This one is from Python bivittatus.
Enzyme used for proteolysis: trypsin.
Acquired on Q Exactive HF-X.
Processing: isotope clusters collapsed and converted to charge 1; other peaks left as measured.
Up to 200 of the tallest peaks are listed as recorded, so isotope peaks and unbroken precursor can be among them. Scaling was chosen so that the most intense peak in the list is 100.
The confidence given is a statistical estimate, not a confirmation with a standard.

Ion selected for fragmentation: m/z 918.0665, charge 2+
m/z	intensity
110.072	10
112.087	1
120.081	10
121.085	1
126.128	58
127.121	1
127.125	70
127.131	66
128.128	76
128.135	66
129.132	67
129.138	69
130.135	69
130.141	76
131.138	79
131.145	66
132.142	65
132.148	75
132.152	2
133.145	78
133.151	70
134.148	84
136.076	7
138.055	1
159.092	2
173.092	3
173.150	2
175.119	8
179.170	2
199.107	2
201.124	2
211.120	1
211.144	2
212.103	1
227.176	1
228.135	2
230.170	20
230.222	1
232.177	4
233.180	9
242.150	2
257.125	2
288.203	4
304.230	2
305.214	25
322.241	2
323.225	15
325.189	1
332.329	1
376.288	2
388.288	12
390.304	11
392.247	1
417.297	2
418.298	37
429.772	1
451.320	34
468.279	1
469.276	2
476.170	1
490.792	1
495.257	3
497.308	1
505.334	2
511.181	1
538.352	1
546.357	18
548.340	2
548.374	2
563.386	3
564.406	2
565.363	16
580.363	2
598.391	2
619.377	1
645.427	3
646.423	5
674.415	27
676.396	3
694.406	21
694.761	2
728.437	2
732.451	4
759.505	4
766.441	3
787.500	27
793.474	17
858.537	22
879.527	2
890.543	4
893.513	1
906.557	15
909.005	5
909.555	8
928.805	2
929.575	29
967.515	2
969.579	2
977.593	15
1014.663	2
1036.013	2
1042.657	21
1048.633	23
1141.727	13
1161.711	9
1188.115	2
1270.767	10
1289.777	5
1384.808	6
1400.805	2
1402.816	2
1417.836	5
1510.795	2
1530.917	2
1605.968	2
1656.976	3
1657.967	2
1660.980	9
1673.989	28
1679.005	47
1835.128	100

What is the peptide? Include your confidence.
[+304.2071]-LQQIAALVENK[+304.2071]
Confidence in the match: 99%
Lower-ranked matches: nothing close

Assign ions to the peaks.
126.128 (reporter ion) | 127.121 (reporter ion) | 127.125 (reporter ion) | 127.131 (reporter ion) | 128.128 (reporter ion) | 128.135 (reporter ion) | 129.132 (reporter ion) | 129.138 (reporter ion) | 130.135 (reporter ion) | 130.141 (reporter ion) | 131.138 (reporter ion) | 131.145 (reporter ion) | 132.142 (reporter ion) | 132.148 (reporter ion) | 132.152 (reporter ion) | 133.145 (reporter ion) | 133.151 (reporter ion) | 134.148 (reporter ion) | 242.150 (internal-QI) | 257.125 (internal-QQ) | 305.214 (whole tag) | 390.304 (a1) | 418.298 (b1) | 451.320 (y1) | 546.357 (b2) | 548.340 (y2-NH3) | 565.363 (y2) | 646.423 (a3) | 674.415 (b3) | 676.396 (y3-H2O) | 694.406 (y3) | 759.505 (a4) | 787.500 (b4) | 793.474 (y4) | 858.537 (b5) | 906.557 (y5) | 909.555 (prec-NH3++) | 929.575 (b6) | 977.593 (y6) | 1014.663 (a7) | 1042.657 (b7) | 1048.633 (y7) | 1141.727 (b8) | 1161.711 (y8) | 1270.767 (b9) | 1289.777 (y9) | 1384.808 (b10) | 1400.805 (y10-NH3) | 1417.836 (y10) | 1835.128 (prec)

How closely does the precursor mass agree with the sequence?
The expected m/z is 918.0659, making the error +0.6 ppm.

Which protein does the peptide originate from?
Plexin-B3 (PLXNB3, A0A9F2N930), residues 1907 to 1917.

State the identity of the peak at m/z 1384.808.
The ion at m/z 1384.808 is b10, corresponding to the first 10 residues (LQQIAALVEN), charge 1+.

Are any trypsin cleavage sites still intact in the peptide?
Zero.